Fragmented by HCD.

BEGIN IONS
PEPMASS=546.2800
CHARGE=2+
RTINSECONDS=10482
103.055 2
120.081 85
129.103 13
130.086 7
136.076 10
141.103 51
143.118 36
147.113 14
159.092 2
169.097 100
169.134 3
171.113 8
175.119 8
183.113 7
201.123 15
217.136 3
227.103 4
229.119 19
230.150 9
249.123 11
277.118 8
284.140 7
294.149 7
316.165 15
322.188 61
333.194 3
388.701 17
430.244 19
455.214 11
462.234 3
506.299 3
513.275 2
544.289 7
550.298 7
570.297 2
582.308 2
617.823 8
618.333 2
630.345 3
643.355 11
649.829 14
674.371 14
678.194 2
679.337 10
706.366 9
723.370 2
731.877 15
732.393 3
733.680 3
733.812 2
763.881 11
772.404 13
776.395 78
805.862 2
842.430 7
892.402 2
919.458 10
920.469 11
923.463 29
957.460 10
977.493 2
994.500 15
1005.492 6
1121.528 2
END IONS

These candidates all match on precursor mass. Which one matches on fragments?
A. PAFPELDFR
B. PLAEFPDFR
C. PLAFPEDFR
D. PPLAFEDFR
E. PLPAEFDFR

Option A. Series b and y, matched ions: 11 for A, 3 for B, 3 for C, 3 for D and 3 for E.

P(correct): 99%
Ion assignments: 120.081 -> immonium F; 141.103 -> a2; 169.097 -> b2; 175.119 -> y1; 201.123 -> int. LD-CO; 227.103 -> int. PE; 229.119 -> int. LD; 316.165 -> b3; 322.188 -> y2; 388.701 -> y6²⁺; 455.214 -> int. PELD; 462.234 -> y7²⁺; 550.298 -> y4; 679.337 -> y5; 776.395 -> y6; 923.463 -> y7; 994.500 -> y8